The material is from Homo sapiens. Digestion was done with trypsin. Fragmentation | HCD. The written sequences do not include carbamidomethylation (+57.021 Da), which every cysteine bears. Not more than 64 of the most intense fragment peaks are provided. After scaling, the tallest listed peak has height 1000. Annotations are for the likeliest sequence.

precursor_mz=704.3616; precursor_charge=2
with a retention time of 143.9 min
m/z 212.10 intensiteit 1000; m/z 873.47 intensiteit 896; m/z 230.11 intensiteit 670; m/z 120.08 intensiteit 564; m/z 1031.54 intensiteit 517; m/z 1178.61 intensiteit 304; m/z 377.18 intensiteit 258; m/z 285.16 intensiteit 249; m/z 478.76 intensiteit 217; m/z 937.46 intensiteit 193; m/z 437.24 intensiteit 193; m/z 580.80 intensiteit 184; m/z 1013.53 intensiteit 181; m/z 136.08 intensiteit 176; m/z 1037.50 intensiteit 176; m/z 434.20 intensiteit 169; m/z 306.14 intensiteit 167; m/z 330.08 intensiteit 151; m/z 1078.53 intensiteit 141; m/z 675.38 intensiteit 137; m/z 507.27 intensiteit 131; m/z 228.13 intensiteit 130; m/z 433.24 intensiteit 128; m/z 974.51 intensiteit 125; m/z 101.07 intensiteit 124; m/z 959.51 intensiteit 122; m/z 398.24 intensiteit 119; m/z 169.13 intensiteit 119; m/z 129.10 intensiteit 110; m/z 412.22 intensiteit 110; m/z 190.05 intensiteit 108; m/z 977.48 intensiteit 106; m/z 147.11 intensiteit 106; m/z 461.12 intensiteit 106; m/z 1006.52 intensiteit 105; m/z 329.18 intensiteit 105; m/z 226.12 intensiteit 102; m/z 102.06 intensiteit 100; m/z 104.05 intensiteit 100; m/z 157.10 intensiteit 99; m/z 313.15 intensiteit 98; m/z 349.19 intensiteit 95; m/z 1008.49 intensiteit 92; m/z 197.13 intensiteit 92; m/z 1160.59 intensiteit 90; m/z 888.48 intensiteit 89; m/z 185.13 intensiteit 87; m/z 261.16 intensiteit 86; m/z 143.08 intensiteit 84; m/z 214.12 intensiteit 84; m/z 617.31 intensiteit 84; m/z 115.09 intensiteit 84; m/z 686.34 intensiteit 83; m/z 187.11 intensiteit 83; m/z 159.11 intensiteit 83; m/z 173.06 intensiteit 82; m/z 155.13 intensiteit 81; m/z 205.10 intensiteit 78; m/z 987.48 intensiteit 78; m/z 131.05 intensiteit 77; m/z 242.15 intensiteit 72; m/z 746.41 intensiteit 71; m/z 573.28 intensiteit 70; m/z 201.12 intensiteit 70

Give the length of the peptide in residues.
Length: 13 residues.

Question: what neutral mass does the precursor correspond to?
From (m/z − 1.00728) × 2 we get 1406.709 Da.

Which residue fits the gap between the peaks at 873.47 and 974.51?
The gap is 101.04, which matches threonine (T), residue mass 101.05.

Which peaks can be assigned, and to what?
147.11 -> y1, 261.16 -> y2, 433.24 -> y4, 873.47 -> y8, 437.24 -> y8^2, 974.51 -> y9, 1031.54 -> y10, 1178.61 -> y11, 131.05 -> b1, 230.11 -> b2, 377.18 -> b3, 434.20 -> b4, 129.10 -> y1-H2O, 329.18 -> y6-H2O^2, 478.76 -> y9-H2O^2, 1013.53 -> y10-H2O, 507.27 -> y10-H2O^2, 1160.59 -> y11-H2O, 580.80 -> y11-H2O^2, 212.10 -> b2-H2O, 349.19 -> a3, 205.10 -> internal FG, 306.14 -> internal FGT, 102.06 -> imm. E, 120.08 -> imm. F

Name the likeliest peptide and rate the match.
[Carbamyl]-SVFGTPTLETANK - very high, 99%

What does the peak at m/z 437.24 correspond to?
The ion y8^2 accounts for m/z 437.24: the last 8 residues (PTLETANK), charge 2+.

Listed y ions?
y1, y2, y4, y8, y9, y10 and y11.

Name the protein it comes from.
E3 SUMO-protein ligase RanBP2 (RANBP2, P49792), residues 1140 to 1152.